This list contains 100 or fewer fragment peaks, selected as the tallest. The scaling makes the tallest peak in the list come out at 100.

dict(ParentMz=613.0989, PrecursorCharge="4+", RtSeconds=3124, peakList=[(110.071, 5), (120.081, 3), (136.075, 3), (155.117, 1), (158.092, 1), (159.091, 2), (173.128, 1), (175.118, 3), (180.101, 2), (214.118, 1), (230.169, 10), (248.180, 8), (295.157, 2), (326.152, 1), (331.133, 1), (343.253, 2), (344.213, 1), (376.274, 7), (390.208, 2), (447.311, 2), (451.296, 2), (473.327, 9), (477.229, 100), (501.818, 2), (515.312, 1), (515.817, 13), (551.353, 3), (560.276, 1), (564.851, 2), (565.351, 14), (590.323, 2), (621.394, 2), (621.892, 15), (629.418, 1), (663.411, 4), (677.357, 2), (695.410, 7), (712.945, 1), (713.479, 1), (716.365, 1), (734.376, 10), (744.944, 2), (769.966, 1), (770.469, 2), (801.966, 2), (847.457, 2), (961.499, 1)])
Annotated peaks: 621.892 [b7 2+]; 565.351 [b6 2+]; 515.817 [b5 2+]; 734.376 [y8]; 230.169 [intact tag]; 695.410 [b8 2+]; 175.118 [y1]; 677.357 [y7]; 590.323 [y6]; 451.296 [b4 2+]; 744.944 [b9 2+]; 390.208 [y4]; 801.966 [b10 2+]; 847.457 [y9]; 343.253 [b1]; 158.092 [y1-NH3]; 716.365 [y8-H2O]; 961.499 [y10]
Match: [TMT6plex]-LSK[TMT6plex]NEVLM[Oxidation]VNIGSLSTGGR
Chance of being right: 0.99
Close rivals: none
PTMs: a TMT 6/10/11-plex tag on the N-terminus, a TMT 6/10/11-plex tag on K3 and oxidation on M8; Elemental formula: C99[13C]8H187N27[15N]2O33S; Calculated mass: 2448.3776 Da; Cleavages seen: 13 of 18; Residues whose order the peaks leave open: S2-N4, L14-S15, T16-G18

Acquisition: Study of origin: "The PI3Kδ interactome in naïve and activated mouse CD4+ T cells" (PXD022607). Sample species: Mus musculus. Sample conditions: material: CD4+ T cell blasts; extract: streptavidin affinity purification; mixed: p110δ-AviTag vs control pull-down, unstimulated vs TCR-stimulated. Digestion: trypsin. The spectra come from Q Exactive Plus, and fragmentation was by HCD.